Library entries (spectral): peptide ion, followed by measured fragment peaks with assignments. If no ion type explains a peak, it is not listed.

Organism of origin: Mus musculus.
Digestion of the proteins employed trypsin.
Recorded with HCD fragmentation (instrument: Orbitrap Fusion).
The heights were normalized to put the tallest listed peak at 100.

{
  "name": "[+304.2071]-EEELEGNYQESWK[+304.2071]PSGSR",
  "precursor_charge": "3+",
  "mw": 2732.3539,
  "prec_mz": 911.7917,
  "peaks": [[136.076, 18, "immonium Y"], [175.120, 19, "y(1)"], [305.215, 27, "tag ion"], [434.258, 21, "b(1)"], [486.233, 14, "y(5)-NH3"], [503.259, 100, "y(5)"], [563.302, 17, "b(2)"], [604.841, 23, "y(8) 2+"], [692.344, 47, "b(3)"], [733.392, 10, "y(10) 2+"], [777.430, 11, "a(4)"], [805.429, 28, "b(4)"], [900.452, 15, "y(13) 2+"], [906.120, 16, "parent-NH3 3+"], [934.474, 32, "b(5)"], [935.563, 17, "y(6)"], [991.494, 10, "b(6)"], [1105.534, 23, "b(7)"], [1116.067, 17, "b(13) 2+"], [1208.676, 21, "y(8)"], [1525.709, 11, "b(10)"]]
}
Reliability: firm